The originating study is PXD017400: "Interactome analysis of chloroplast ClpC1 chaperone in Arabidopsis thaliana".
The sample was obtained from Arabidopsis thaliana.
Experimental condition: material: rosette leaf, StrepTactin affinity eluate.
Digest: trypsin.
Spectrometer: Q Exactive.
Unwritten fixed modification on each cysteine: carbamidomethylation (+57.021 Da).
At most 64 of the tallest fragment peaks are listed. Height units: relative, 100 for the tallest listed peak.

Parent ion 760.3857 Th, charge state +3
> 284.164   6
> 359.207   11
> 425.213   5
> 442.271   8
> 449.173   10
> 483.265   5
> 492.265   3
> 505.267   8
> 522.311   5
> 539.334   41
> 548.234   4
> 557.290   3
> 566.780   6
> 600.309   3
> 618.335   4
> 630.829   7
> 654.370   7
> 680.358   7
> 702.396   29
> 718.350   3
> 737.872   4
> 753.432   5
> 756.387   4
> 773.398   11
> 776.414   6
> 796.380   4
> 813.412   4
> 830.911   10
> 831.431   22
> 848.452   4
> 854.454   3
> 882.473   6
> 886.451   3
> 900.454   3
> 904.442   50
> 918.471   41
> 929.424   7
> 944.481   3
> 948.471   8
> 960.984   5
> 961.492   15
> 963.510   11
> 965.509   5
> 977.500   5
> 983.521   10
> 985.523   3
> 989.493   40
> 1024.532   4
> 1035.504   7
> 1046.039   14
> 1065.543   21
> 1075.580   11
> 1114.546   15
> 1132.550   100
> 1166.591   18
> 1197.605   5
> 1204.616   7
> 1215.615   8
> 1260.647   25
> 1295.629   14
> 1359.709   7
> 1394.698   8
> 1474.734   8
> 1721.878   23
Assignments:
| m/z | ion |
|---|---|
| 505.267 | y5 |
| 618.335 | y6 |
| 776.414 | y8 |
| 948.471 | y10 |
| 1035.504 | y11 |
| 1132.550 | y12 |
| 566.780 | y12++ |
| 1260.647 | y13 |
| 630.829 | y13++ |
| 1359.709 | y14 |
| 680.358 | y14++ |
| 1474.734 | y15 |
| 737.872 | y15++ |
| 773.398 | y16++ |
| 830.911 | y17++ |
| 904.442 | y18++ |
| 960.984 | y19++ |
| 989.493 | y20++ |
| 1046.039 | y21++ |
| 1114.546 | y12-H2O |
| 284.164 | b3-H2O |
Rank 1: STLGIFDADVKPSGDSALSVDGK (99%)
Mods: none
Chemical formula: C98H159N25O37
Theoretical neutral mass: 2278.1329 Da
Intensity explained: 46%
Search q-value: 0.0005